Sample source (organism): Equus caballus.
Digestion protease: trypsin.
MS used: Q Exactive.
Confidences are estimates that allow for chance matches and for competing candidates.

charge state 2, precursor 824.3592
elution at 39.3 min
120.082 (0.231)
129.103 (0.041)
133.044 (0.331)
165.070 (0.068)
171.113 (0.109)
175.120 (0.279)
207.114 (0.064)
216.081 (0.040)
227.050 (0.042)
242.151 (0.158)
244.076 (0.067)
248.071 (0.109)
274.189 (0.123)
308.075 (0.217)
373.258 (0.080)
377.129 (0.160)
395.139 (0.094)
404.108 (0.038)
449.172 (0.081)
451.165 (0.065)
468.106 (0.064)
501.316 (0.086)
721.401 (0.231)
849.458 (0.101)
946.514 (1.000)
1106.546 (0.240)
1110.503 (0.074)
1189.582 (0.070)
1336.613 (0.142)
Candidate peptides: {"FSC[Carbamidomethyl]M[Oxidation]C[Carbamidomethyl]PQGYQVVR": 0.99}
Mods: carbamidomethylation on C3, oxidation on M4 and carbamidomethylation on C5 | Precursor mass error: +2.1 ppm | Bonds covered: 9 of 12 | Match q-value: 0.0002 | From protein: EGF-containing fibulin-like extracellular matrix protein 1 (EFEMP1, F6PVG3) | Position in protein: 437-449 | Neutral mass: 1646.704 Da | Order not fixed by the main ion series: F1-C3, G8-Y9
Fragment ions: imm. F 120.082, imm. C(cam) 133.044, y1 175.120, a2 207.114, int. SC[Carbamidomethyl] 248.071, y2 274.189, int. C[Carbamidomethyl]M[Oxidation] 308.075, y3 373.258, b3-H2O 377.129, b3 395.139, int. C[Carbamidomethyl]M[Oxidation]C[Carbamidomethyl] 468.106, y4 501.316, y6 721.401, y7 849.458, y8 946.514, y9 1106.546, y10-CH4SO 1189.582